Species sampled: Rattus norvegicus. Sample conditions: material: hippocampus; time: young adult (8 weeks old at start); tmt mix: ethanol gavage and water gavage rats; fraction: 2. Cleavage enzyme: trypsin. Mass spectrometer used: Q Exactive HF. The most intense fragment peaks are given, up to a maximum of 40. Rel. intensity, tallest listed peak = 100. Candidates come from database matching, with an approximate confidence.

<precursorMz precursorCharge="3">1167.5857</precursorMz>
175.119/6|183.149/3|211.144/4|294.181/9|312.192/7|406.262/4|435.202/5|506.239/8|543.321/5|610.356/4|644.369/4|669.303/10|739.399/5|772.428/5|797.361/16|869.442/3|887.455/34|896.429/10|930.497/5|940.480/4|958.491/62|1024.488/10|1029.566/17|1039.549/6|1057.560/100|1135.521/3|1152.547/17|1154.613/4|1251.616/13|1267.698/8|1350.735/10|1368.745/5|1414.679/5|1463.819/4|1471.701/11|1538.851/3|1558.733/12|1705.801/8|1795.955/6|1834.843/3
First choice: [TMTpro]-THTQDAVPLTLGQEFSGYVQQVQYAMER
Probability correct: 0.99
Next best: none close
PTMs: a TMTpro tag on the N-terminus
Monoisotopic mass: 3499.7367 Da
Error: -0.4 ppm
Intensity explained: 99%
Backbone bonds with an ion: 25 of 27
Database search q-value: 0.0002
Protein match: Fumarate hydratase, mitochondrial (Fh, P14408)
Neutral mass: 3499.735 Da
Fragment ions:
| m/z | ion |
|---|---|
| 175.119 | y1 |
| 183.149 | int(PL-CO) |
| 211.144 | int(PL) |
| 294.181 | int(PLT-H2O) |
| 312.192 | int(PLT) |
| 406.262 | b1 |
| 435.202 | y3 |
| 506.239 | y4 |
| 543.321 | b2 |
| 610.356 | int(PLTLGQ) |
| 644.369 | b3 |
| 669.303 | y5 |
| 772.428 | b4 |
| 797.361 | y6 |
| 869.442 | b5-H2O |
| 887.455 | b5 |
| 896.429 | y7 |
| 930.497 | a6 |
| 940.480 | b6-H2O |
| 958.491 | b6 |
| 1024.488 | y8 |
| 1029.566 | a7 |
| 1039.549 | b7-H2O |
| 1057.560 | b7 |
| 1135.521 | y9-NH3 |
| 1152.547 | y9 |
| 1154.613 | b8 |
| 1251.616 | y10 |
| 1267.698 | b9 |
| 1350.735 | b10-H2O |
| 1368.745 | b10 |
| 1414.679 | y11 |
| 1463.819 | b11-H2O |
| 1471.701 | y12 |
| 1538.851 | b12 |
| 1558.733 | y13 |
| 1705.801 | y14 |
| 1795.955 | b14 |
| 1834.843 | y15 |